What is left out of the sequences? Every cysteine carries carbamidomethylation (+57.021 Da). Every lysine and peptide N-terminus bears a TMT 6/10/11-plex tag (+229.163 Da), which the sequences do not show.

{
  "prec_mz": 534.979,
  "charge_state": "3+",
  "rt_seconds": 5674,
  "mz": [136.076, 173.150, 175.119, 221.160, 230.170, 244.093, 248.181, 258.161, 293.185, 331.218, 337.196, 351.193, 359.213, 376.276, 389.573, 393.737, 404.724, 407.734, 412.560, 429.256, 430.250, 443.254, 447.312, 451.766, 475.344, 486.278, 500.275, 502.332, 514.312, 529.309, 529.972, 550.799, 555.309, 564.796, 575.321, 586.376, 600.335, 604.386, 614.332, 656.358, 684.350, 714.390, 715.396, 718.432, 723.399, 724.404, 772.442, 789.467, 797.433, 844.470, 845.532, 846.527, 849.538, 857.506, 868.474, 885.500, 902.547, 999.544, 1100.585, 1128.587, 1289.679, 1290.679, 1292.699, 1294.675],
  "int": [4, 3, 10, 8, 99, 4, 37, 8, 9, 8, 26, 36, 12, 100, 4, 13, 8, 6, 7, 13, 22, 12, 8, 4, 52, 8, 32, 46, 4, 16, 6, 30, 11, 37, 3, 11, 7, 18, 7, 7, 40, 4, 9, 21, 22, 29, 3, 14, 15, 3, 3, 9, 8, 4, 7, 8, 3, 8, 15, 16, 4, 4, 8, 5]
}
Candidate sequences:
- ERGELANEVK - 99%
Formula: C63[13C]8H121N17[15N]2O22 | Backbone bonds with an ion: 8 of 9 | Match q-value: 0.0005 | Protein: Myosin-9 (MYH9, P35579) | Order not fixed by the main ion series: G3-E4
Peak assignments:
376.276,y1
230.170,whole tag
475.344,y2
684.350,b4-NH3
564.796,b8 2+
351.193,b4 2+
500.275,b7 2+
718.432,y4
604.386,y3
529.309,precursor-NH3 3+
1128.587,b8
1100.585,a8
797.433,b5-NH3
789.467,y5
443.254,b6 2+
359.213,b1
555.309,b3-NH3
586.376,y3-H2O
331.218,a1
999.544,b7
885.500,b6
258.161,b2 2+
614.332,b9 2+
868.474,b6-NH3
407.734,b5 2+
244.093,int(NE)
857.506,a6
772.442,y5-NH3
902.547,y6

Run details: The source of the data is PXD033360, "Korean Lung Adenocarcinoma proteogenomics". Species sampled: Homo sapiens. Sample conditions: material: lung tissue; clinical group: never-smoker lung adenocarcinoma without EGFR or ALK alteration; extract: tryptic peptides, high-pH reversed-phase fraction, global proteome; fraction: 20. Digested with trypsin. The measurements used Q Exactive as the mass spectrometer and HCD for fragmentation.